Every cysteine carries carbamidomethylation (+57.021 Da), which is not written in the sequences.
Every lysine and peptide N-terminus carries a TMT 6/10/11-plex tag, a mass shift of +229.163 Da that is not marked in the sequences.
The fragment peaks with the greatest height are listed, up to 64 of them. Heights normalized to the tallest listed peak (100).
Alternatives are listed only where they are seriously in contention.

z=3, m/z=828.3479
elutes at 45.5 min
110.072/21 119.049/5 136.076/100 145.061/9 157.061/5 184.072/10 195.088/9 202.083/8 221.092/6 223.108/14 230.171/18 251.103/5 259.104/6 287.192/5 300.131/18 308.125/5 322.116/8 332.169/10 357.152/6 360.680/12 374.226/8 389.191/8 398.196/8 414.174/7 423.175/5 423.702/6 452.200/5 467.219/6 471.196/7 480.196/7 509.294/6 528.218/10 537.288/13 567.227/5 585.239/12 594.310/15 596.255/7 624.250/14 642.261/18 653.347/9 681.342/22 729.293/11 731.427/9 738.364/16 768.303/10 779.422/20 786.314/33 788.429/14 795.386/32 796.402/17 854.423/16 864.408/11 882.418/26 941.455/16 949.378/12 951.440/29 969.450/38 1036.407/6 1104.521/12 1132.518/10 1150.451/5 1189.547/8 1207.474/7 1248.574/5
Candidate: GSYGSGGSSYGSGGGSYGSGGGGGGHGS, near certain
Elemental formula: C97[13C]4H144N31[15N]O42
Share of listed intensity explained: 80%
Bond coverage: 23 of 27
From protein: Keratin, type II cytoskeletal 1 (KRT1, P04264)
Protein's organism: Homo sapiens
Specificity: one end was not made by the enzyme
What each peak is:
110.072/21 [imm. H] 119.049/5 [?] 136.076/100 [imm. Y] 145.061/9 [y2-H2O+] 157.061/5 [?] 184.072/10 [internal GSG-H2O] 195.088/9 [internal GH] 202.083/8 [internal GSG] 221.092/6 [internal YG] 223.108/14 [internal SY-CO] 230.171/18 [whole tag] 251.103/5 [internal SY] 259.104/6 [internal GSGG] 287.192/5 [b1+] 300.131/18 [y3+] 308.125/5 [internal SYG] 322.116/8 [?] 332.169/10 [?] 357.152/6 [y4+] 360.680/12 [?] 374.226/8 [b2+] 389.191/8 [?] 398.196/8 [?] 414.174/7 [y5+] 423.175/5 [?] 423.702/6 [?] 452.200/5 [?] 467.219/6 [?] 471.196/7 [y6+] 480.196/7 [?] 509.294/6 [a3+] 528.218/10 [y7+] 537.288/13 [b3+] 567.227/5 [y8-H2O+] 585.239/12 [y8+] 594.310/15 [b4+] 596.255/7 [?] 624.250/14 [y9-H2O+] 642.261/18 [y9+] 653.347/9 [a5+] 681.342/22 [b5+] 729.293/11 [y10+] 731.427/9 [?] 738.364/16 [b6+] 768.303/10 [y11-H2O+] 779.422/20 [?] 786.314/33 [y11+] 788.429/14 [?] 795.386/32 [b7+] 796.402/17 [?] 854.423/16 [a8+] 864.408/11 [b8-H2O+] 882.418/26 [b8+] 941.455/16 [a9+] 949.378/12 [y12+] 951.440/29 [b9-H2O+] 969.450/38 [b9+] 1036.407/6 [y13+] 1104.521/12 [a10+] 1132.518/10 [b10+] 1150.451/5 [y15+] 1189.547/8 [?] 1207.474/7 [y16+] 1248.574/5 [?]

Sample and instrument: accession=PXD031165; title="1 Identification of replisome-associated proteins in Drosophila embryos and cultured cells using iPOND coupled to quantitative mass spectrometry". The material is from Drosophila melanogaster. iPOND (isolation of proteins on nascent DNA) coupled to TMT quantitative proteomics was used to identify replication fork-associated proteins in post-MZT Drosophila embryos and cultured S2 cells. EdU pulse-labelled samples were compared with thymidine chase controls across biological replicates multiplexed in one TMT experiment per system. Sample conditions: extract: iPOND streptavidin pull-down of EdU-labelled nascent chromatin; multiplexed conditions: EdU pulse and thymidine chase replicates. The peptides come from proteins digested with trypsin. Fragmentation method: HCD.